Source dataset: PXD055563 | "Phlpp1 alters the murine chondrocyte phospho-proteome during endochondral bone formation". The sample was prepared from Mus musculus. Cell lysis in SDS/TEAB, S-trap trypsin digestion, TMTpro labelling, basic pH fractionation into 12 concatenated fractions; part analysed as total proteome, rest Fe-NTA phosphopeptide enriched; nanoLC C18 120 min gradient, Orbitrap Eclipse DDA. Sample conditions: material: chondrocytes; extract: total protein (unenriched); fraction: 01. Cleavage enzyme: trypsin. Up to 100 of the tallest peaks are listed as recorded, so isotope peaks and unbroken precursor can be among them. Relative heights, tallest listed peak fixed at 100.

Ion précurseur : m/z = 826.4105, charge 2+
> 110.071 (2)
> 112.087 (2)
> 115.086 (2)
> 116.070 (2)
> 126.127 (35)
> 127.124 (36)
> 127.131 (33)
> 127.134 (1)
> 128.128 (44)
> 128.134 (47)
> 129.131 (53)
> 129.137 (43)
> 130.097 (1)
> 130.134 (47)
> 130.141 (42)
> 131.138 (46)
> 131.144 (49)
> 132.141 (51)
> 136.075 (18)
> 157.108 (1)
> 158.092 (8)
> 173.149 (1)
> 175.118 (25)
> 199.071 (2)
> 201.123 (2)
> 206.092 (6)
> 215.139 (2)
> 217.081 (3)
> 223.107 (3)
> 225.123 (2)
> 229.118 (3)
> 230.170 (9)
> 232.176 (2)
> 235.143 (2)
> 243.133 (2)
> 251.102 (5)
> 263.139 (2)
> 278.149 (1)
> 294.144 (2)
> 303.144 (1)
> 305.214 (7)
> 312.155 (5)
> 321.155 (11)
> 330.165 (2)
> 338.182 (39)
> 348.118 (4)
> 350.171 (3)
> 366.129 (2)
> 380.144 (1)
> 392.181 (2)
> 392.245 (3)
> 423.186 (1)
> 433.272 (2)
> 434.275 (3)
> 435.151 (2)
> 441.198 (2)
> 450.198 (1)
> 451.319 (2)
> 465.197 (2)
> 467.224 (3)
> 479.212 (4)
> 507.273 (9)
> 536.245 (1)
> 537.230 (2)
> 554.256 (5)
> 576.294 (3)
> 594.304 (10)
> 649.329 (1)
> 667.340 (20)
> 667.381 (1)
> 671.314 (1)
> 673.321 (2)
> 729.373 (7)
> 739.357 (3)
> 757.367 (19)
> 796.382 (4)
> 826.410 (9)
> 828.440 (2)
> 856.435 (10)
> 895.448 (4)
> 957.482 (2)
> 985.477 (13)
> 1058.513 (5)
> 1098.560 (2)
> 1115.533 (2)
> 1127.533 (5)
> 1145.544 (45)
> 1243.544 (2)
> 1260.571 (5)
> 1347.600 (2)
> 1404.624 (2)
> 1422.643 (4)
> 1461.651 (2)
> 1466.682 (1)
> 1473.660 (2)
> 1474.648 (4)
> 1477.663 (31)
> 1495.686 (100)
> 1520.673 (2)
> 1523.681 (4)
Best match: [TMTpro]-SDSYVELSEYR - 99%
PTMs: a TMTpro tag on the N-terminus
Calculated monoisotopic mass: 1650.8062 Da
Share of listed intensity explained: 81%
Bond coverage: 10 of 10
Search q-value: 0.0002
Source protein: Nuclear cap-binding protein subunit 2 (Ncbp2, Q9CQ49)
Observed mass: 1650.806 Da
Peaks accounted for: 112.087: immonium R-NH3 | 126.127: reporter ion | 127.124: reporter ion | 127.131: reporter ion | 127.134: reporter ion | 128.128: reporter ion | 128.134: reporter ion | 129.131: reporter ion | 129.137: reporter ion | 130.134: reporter ion | 130.141: reporter ion | 131.138: reporter ion | 131.144: reporter ion | 132.141: reporter ion | 136.075: immonium Y | 157.108: y1-H2O | 158.092: y1-NH3 | 175.118: y1 | 199.071: int. SE-H2O | 201.123: int. LS | 215.139: int. EL-CO | 217.081: int. SE | 223.107: int. SY-CO | 225.123: int. EL-H2O | 229.118: int. VE | 235.143: int. YV-CO | 243.133: int. EL | 251.102: int. SY | 263.139: int. YV | 305.214: intact tag | 312.155: int. ELS-H2O | 321.155: y2-NH3 | 330.165: int. ELS | 338.182: y2 | 348.118: int. DSY-H2O | 350.171: int. SYV | 366.129: int. DSY | 380.144: int. SEY | 392.181: int. YVE | 392.245: b1 | 450.198: y3-NH3 | 465.197: int. DSYV | 467.224: y3 | 479.212: int. SYVE | 507.273: b2 | 536.245: y4-H2O | 537.230: y4-NH3 | 554.256: y4 | 576.294: b3-H2O | 594.304: b3 | 649.329: y5-H2O | 667.340: y5 | 729.373: a4 | 739.357: b4-H2O | 757.367: b4 | 796.382: y6 | 826.410: parent++ | 828.440: a5 | 856.435: b5 | 895.448: y7 | 957.482: a6 | 985.477: b6 | 1058.513: y8 | 1098.560: b7 | 1127.533: y9-H2O | 1145.544: y9 | 1243.544: y10-NH3 | 1260.571: y10